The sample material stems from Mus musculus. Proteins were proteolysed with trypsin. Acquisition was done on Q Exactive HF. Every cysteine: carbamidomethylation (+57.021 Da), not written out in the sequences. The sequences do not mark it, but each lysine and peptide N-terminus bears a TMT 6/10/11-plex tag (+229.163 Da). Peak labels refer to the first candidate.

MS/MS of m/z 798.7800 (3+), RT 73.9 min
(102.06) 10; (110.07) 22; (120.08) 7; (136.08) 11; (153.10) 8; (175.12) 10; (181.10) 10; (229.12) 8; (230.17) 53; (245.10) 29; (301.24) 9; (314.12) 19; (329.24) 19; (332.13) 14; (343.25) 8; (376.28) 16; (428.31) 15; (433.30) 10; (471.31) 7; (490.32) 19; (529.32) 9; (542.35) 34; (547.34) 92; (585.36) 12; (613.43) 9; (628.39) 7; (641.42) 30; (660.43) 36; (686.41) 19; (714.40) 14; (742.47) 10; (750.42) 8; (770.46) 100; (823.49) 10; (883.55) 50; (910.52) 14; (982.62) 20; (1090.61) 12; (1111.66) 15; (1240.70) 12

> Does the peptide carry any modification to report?
The answer is yes: oxidation on M11.

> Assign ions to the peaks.
376.28	y_1 +K
433.30	y_2 +G
490.32	y_3 +G
547.34	y_4 +G
660.43	y_5 +I
823.49	y_6 +Y
910.52	y_7 +S
329.24	b_1 +V
428.31	b_2 +V
542.35	b_3 +N
641.42	b_4 +V
770.46	b_5 +E
883.55	b_6 +I
982.62	b_7 +V
1111.66	b_8 +E
1240.70	b_9 +E
1090.61	y_9-CH4SO
301.24	a_1
613.43	a_4
742.47	a_5
229.12	internal VE
245.10	internal PM[Oxidation]
314.12	internal PM[Oxidation]S-H2O
332.13	internal PM[Oxidation]S
102.06	imm. E
136.08	imm. Y
230.17	intact tag

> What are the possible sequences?
VVNVEIVEEPM[Oxidation]SYIGGGK
Probability: 90%

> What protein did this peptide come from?
Synemin (Synm, Q70IV5), residues 745 to 762.